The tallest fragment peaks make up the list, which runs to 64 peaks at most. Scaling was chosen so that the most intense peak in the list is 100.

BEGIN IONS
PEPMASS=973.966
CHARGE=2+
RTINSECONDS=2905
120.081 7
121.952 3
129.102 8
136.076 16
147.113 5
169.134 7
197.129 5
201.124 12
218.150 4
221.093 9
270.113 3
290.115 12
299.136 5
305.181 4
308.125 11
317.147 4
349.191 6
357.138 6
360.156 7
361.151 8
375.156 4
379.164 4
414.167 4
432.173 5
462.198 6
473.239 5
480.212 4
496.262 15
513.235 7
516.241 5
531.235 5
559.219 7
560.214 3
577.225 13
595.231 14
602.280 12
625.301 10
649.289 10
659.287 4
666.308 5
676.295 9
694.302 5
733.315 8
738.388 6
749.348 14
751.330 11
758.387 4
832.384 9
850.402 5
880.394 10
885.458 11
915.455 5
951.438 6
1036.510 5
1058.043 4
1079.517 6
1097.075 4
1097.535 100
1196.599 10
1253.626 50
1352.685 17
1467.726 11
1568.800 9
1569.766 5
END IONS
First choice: YGSATDVGVPDFIEFMAK [99%]
Modified residues: none
Molecular formula: C89H131N19O28S
Share of listed intensity explained: 79%
Bonds covered: 15 of 17
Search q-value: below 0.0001
Protein match: Tat (Twin-arginine translocation) pathway signal sequence domain protein (Celly_2589, F0RIR2)
Position in protein: 86-103
Peak assignments: 147.113: y1 +K, 218.150: y2 +A, 349.191: y3 +M, 496.262: y4 +F, 625.301: y5 +E, 738.388: y6 +I, 885.458: y7 +F, 1097.535: y9 +PD, 1196.599: y10 +V, 1253.626: y11 +G, 1352.685: y12 +V, 1467.726: y13 +D, 221.093: b2 +YG, 308.125: b3 +S, 379.164: b4 +A, 480.212: b5 +T, 595.231: b6 +D, 694.302: b7 +V, 751.330: b8 +G, 850.402: b9 +V, 129.102: y1-H2O, 201.124: y2-NH3, 1079.517: y9-H2O, 290.115: b3-H2O, 361.151: b4-H2O, 462.198: b5-H2O, 577.225: b6-H2O, 676.295: b7-H2O, 733.315: b8-H2O, 832.384: b9-H2O, 666.308: a7, 169.134: VP-CO internal, 197.129: VP internal, 317.147: GSAT internal, 360.156: PDF internal, 473.239: PDFI internal, 602.280: PDFIE internal, 749.348: PDFIEF internal, 120.081: immonium F, 136.076: immonium Y

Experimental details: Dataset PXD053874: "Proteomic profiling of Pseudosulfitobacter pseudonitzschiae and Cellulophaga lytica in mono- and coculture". Species listed for the study: Cellulophaga lytica and Pseudosulfitobacter pseudonitzschiae. Experimental condition: material: cells from agar colonies; medium: RMAR agar (1.2% agar). Digest: trypsin. Tandem mass spectra were obtained on Orbitrap Exploris 480 by means of HCD fragmentation.